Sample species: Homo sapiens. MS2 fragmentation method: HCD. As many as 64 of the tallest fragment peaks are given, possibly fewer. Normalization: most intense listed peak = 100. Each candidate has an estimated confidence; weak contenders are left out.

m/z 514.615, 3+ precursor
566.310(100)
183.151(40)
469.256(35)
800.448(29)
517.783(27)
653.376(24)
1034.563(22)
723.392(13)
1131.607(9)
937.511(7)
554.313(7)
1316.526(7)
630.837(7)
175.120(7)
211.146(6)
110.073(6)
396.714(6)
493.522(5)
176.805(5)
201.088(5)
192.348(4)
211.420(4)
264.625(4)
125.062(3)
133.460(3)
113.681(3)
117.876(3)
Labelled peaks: 175.12 [y1], 554.31 [y4], 653.38 [y5], 800.45 [y6], 937.51 [y7], 469.26 [y7^2], 1034.56 [y8], 517.78 [y8^2], 1131.61 [y9], 566.31 [y9^2], 630.84 [y10^2], 211.15 [b2], 183.15 [a2], 201.09 [AE internal], 110.07 [immonium H]
Suggested sequence: PLAEPPHFVEHIR
Confidence: 0.99
Modifications: none
Cleavages seen: 9 of 12
Source protein: Protein N-terminal asparagine amidohydrolase (NTAN1, Q96AB6)